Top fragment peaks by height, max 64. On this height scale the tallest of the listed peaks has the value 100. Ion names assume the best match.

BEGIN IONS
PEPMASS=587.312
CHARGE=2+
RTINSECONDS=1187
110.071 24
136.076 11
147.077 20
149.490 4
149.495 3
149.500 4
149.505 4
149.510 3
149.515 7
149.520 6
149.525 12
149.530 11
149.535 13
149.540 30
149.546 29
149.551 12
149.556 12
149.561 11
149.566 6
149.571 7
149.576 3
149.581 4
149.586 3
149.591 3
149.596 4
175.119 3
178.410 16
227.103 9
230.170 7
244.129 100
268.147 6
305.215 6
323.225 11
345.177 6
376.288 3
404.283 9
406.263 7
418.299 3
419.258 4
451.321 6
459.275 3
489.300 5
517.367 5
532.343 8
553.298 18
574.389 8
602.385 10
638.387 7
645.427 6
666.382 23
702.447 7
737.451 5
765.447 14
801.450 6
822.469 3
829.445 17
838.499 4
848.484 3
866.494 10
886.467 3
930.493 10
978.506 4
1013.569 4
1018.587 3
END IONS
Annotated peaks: 147.08 = y1+, 244.13 = y2+, 345.18 = y3+, 406.26 = b1+, 553.30 = b2+, 666.38 = b3+, 829.45 = b4+, 930.49 = b5+, 227.10 = y2-NH3+, 489.30 = b2-CH4SO+, 602.39 = b3-CH4SO+, 765.45 = b4-CH4SO+, 866.49 = b5-CH4SO+, 638.39 = a3+, 801.45 = a4+, 136.08 = imm(Y), 305.22 = cleaved tag
Peptide call: [TMTpro]-TM[Oxidation]LYTPQ (very high, 99%)
Formula: C46[13C]7H85N9[15N]2O16S
Matched intensity: 44%
Bonds covered: 6 of 6
Protein match: RuvB-like 1 (RUVBL1, Q9Y265)
Position in protein: 363-369
Protein's organism: Homo sapiens
Neutral mass: 1172.609 Da
Peptide ends: one end was not made by the enzyme

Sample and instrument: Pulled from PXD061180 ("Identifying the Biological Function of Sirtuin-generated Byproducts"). Sample species: Homo sapiens. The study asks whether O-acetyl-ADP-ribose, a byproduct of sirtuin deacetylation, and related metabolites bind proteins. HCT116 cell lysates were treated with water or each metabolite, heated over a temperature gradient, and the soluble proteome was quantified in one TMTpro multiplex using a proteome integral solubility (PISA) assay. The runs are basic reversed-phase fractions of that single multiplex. Experimental condition: strain: HCT116; material: cell lysate; extract: soluble fraction after 48-58 °C heat gradient; multiplexed treatments: water control, O-acetyl-ADP-ribose, ADP-ribose, nicotinamide, NAD, AMP (1 mM each). The proteins underwent trypsin digestion. Fragmentation was carried out by HCD, with Orbitrap Fusion Lumos as the instrument.